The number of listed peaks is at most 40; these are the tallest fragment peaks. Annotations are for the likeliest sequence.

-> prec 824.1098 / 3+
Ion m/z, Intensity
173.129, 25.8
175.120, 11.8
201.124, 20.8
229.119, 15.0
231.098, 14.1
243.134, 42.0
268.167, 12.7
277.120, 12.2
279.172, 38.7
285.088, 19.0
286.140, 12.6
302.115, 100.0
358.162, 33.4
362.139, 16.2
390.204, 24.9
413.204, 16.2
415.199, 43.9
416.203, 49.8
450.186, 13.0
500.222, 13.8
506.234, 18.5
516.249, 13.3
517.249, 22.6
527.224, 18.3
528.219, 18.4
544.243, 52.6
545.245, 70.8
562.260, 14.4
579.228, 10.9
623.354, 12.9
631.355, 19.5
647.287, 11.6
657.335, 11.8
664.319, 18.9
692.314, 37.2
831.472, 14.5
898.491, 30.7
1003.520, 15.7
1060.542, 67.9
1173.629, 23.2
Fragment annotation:
173.129  a2
175.120  y1
201.124  b2
268.167  int(LPG)
362.139  int(TEM)
413.204  b4-H2O
544.243  b5-H2O
562.260  b5
623.354  int(PGILNQ)
631.355  y5
657.335  b6-H2O
831.472  y7
898.491  y17^2
1003.520  y9
1060.542  y10
1173.629  y11
Candidate: SITEMLPGILNQLGGDSLTNLQR (prob. 0.90)
Monoisotopic mass: 2469.2897 Da; Precursor mass error: +7.2 ppm; Intensity explained: 35%; Cleavages seen: 9 of 22; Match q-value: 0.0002; Taxon: Nematostella vectensis

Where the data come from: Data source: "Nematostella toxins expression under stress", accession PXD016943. The sample analysed here came from Nematostella vectensis. The study asks how abiotic stress affects venom (toxin) production in the sea anemone Nematostella vectensis from populations along a latitudinal cline. For proteomics, female polyps from a Massachusetts and a North Carolina population were exposed to a combined stress (heat, salinity, UV) or kept at control conditions, and their proteomes were compared by label-free quantification, with control and stress samples run in pairs and technical triplicates. Recorded for this sample: material: whole polyps (3 females pooled); strain: North Carolina population; treatment: control (20 °C, normal conditions). The sample was digested using trypsin. Mass spectrometer Q Exactive, fragmentation HCD.